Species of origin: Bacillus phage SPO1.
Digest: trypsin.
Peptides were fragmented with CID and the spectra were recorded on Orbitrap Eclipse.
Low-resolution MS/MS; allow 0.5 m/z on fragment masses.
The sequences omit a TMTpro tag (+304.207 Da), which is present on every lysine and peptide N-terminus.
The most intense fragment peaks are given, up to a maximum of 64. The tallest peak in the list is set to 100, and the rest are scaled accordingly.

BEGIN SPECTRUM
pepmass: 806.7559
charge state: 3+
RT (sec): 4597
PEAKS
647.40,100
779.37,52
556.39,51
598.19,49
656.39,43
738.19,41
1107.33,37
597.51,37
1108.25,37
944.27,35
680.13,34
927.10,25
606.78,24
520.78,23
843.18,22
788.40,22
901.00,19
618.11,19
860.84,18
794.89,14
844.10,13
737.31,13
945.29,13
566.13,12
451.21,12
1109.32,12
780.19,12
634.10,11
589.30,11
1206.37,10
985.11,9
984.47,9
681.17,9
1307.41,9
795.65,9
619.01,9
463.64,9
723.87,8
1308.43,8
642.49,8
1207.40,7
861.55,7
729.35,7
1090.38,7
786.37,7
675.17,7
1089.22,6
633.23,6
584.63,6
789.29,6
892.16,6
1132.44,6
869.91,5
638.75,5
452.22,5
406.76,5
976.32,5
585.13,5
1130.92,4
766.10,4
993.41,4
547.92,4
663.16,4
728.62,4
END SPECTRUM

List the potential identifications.
1) VVDGHNNATVYTYNDK [99%]

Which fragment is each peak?
451.21 is y1 +K, 566.13 is y2 +D, 680.13 is y3 +N, 843.18 is y4 +Y, 944.27 is y5 +T, 1107.33 is y6 +Y, 1206.37 is y7 +V, 1307.41 is y8 +T, 901.00 is y13^2, 618.11 is b3 +VVD, 675.17 is b4 +G, 406.76 is b5^2 +H, 463.64 is b6^2 +N, 520.78 is b7^2 +N, 556.39 is b8^2 +A, 606.78 is b9^2 +T, 656.39 is b10^2 +V, 738.19 is b11^2 +Y, 788.40 is b12^2 +T, 869.91 is b13^2 +Y, 927.10 is b14^2 +N, 984.47 is b15^2 +D, 663.16 is y3-17, 1090.38 is y6-17, 794.89 is y11-18^2, 597.51 is b9-18^2, 779.37 is b12-18^2, 860.84 is b13-18^2, 452.22 is y1 M+1, 619.01 is b3 M+1, 681.17 is y3 M+1, 844.10 is y4 M+1, 945.29 is y5 M+1, 1207.40 is y7 M+1, 1308.43 is y8 M+1

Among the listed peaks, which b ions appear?
b3, b4, b5, b6, b7, b8, b9, b10, b11, b12, b13, b14 and b15.

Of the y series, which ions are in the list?
y1, y2, y3, y4, y5, y6, y7, y8 and y13.